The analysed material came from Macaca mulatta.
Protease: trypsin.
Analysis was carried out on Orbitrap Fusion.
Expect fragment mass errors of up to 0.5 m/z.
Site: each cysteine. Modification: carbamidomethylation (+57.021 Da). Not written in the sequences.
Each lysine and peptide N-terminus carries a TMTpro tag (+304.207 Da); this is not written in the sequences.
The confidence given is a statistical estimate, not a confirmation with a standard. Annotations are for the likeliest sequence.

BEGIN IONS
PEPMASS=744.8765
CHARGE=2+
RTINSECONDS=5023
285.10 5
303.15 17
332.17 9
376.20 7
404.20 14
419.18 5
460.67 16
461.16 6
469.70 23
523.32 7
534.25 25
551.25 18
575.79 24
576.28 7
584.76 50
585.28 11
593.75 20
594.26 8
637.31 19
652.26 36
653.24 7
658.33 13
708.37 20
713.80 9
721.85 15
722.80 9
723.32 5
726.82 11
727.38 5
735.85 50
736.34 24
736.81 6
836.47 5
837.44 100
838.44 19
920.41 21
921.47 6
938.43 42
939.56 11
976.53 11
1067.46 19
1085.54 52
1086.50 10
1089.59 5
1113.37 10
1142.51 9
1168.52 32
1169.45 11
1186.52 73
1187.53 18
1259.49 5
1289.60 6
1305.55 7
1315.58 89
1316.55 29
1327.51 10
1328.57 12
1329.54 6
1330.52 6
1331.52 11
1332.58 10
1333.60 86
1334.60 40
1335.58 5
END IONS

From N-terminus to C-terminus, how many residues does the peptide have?
Residues: 10.

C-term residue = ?
Histidine, i.e. H.

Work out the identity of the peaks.
mz,ion
837.44,b5
1315.58,b9-H2O
1333.60,b9
1186.52,b8
1085.54,b7
735.85,prec-H2O^2+
938.43,b6
1334.60,b9 isotope
652.26,y5
1168.52,b8-H2O
1316.55,b9-H2O isotope
534.25,y4-NH3
920.41,b6-H2O
708.37,b4
637.31,b3
1067.46,b7-H2O
838.44,b5 isotope
1187.53,b8 isotope
551.25,y4
303.15,y2
404.20,y3
939.56,b6 isotope
1169.45,b8-H2O isotope
1113.37,y9
1086.50,b7 isotope
376.20,b1
523.32,b2
653.24,y5 isotope
1305.55,a9
285.10,y2-H2O

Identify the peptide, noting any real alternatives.
AFNAETFTFH
Reliability: very strong, 99%